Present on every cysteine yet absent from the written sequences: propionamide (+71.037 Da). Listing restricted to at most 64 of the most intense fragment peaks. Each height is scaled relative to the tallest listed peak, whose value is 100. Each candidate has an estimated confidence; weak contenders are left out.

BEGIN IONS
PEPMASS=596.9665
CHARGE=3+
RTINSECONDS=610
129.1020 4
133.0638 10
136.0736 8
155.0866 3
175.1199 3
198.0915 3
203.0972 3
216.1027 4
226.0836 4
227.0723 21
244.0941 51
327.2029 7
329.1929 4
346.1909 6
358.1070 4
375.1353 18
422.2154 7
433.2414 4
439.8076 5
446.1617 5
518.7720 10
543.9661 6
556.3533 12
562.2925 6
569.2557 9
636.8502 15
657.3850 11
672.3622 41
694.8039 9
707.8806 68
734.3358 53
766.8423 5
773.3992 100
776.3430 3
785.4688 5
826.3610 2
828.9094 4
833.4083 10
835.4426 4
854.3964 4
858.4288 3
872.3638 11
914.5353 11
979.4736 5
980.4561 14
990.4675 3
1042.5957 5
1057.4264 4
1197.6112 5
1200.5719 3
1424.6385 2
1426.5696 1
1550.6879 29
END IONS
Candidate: DQMAATEQEKTPLQAK
Estimated confidence: very high
Runners-up: none
Formula: C74H125N21O28S | Monoisotopic mass: 1787.8724 Da | Precursor error: +3.0 ppm | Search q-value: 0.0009 | Order not fixed by the main ion series: D1-Q2, T6-E7, E9-K10, P12-K16
Identified fragments:
556.3533 → y5
657.3850 → y6
914.5353 → y8
1042.5957 → y9
636.8502 → y11 2+
672.3622 → y12 2+
707.8806 → y13 2+
773.3992 → y14 2+
244.0941 → b2
375.1353 → b3
446.1617 → b4
129.1020 → y1-H2O
828.9094 → y15-NH3 2+
226.0836 → b2-H2O
358.1070 → b3-NH3
216.1027 → a2
327.2029 → internal-KTP

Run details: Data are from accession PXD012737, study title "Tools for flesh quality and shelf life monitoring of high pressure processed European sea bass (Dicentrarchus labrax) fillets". The sample originates from Dicentrarchus labrax. Myofibrillar (Tris/DTT/SDS) or sarcoplasmic (Tris) muscle extracts, acrylamide alkylation, short-GeLC in-gel trypsin digestion, C18 cleanup; nanoLC ChromXP C18 45 min gradient, TripleTOF 5600, IDA library of pooled mixture then SWATH per pool. Conditions of this sample: run type: pooled QC. Proteins were digested with trypsin. The instrument used was TripleTOF 5600.